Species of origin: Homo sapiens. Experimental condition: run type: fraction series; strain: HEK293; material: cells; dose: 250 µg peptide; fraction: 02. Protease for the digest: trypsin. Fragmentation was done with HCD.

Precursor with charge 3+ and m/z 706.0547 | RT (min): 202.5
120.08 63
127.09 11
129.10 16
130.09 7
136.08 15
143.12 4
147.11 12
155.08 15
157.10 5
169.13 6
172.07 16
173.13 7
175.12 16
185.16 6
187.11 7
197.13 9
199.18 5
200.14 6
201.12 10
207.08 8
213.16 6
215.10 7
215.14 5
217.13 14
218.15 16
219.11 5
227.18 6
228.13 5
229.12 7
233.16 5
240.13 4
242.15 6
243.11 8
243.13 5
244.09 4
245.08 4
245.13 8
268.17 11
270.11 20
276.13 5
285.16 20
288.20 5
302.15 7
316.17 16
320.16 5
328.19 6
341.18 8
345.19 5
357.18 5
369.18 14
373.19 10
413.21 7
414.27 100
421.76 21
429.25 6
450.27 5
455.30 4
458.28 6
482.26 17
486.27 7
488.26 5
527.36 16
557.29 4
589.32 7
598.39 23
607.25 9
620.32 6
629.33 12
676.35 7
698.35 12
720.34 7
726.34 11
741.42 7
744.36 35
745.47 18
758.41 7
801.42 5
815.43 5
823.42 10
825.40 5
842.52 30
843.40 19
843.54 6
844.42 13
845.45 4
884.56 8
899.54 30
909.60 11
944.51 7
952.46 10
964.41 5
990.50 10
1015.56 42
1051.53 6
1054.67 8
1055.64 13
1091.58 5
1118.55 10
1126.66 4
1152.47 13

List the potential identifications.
{"PGDVLFDVFAGVGPFAIPVAK": 0.99}

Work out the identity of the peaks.
y_1 +K 147.11
y_2 +A 218.15
y_4 +PV 414.27
y_5 +I 527.36
y_6 +A 598.39
y_7 +F 745.47
y_8 +P 842.52
y_8++ 421.76
y_9 +G 899.54
y_9++ 450.27
y_12 +AGV 1126.66
b_2 +PG 155.08
b_3 +D 270.11
b_4 +V 369.18
b_5 +L 482.26
b_6 +F 629.33
b_7 +D 744.36
b_9 +VF 990.50
b_11 +AG 1118.55
y_1-H2O 129.10
y_1-NH3 130.09
y_2-H2O 200.14
y_2-NH3 201.12
b_7-H2O 726.34
a_2 127.09
a_4 341.18
int. GV 157.10
int. PV-CO 169.13
int. VL-CO 185.16
int. DV-CO 187.11
int. PV 197.13
int. VL 213.16
int. DV 215.10
int. PF-CO 217.13
int. FA 219.11
int. AGV 228.13
int. PF 245.13
int. PVA 268.17
int. FAG 276.13
int. AGVG 285.16
int. GPF 302.15
int. PFA 316.17
int. GPFA 373.19
int. PFAI 429.25
imm F 120.08

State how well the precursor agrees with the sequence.
Calculated m/z: 706.0541; error: +0.9 ppm.

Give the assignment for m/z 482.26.
Peak m/z 482.26 -> b_5: the first 5 residues (PGDVL), charge 1+.